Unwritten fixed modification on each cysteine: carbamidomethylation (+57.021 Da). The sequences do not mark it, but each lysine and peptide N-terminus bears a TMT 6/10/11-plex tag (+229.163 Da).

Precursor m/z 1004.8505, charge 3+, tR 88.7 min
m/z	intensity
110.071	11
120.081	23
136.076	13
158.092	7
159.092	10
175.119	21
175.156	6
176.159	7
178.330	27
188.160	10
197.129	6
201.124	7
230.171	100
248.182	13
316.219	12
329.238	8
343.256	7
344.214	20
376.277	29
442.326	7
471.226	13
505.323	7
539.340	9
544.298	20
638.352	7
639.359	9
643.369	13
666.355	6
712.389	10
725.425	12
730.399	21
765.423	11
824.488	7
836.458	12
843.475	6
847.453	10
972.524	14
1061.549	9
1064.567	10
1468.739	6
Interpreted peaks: 120.081 [immonium F], 136.076 [immonium Y], 159.092 [immonium W], 230.171 [intact tag], 316.219 [a1], 344.214 [b1], 376.277 [y1], 471.226 [int PPFE], 539.340 [y2], 544.298 [b3], 643.369 [b4], 712.389 [b5-H2O], 725.425 [y3], 730.399 [b5], 824.488 [y4], 843.475 [b6], 972.524 [b7]
Best candidate: NAEVSLECELSGTPPFEVVWYK (0.90)
Modified residues: only the fixed ones
Calculated monoisotopic mass: 3011.5356 Da
Precursor mass error: -2.0 ppm
Share of listed intensity explained: 60%
Cleavages seen: 10 of 21
Measured neutral mass: 3011.530 Da
Stretches of unproven order: A2-E3, C8-V18

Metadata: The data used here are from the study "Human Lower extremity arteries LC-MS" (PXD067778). The sample is from Homo sapiens. The study screens proteins in lower extremity arteries from patients with type 2 diabetes and from non-diabetic controls to find therapeutic targets for diabetic vascular complications. Three diabetic and three control artery samples, obtained at amputation, were labelled with a 6-plex TMT and measured together in repeated injections. Recorded for this sample: material: lower extremity artery. The proteins had been digested by trypsin. Precursors were fragmented using HCD; instrument: TripleTOF 5600.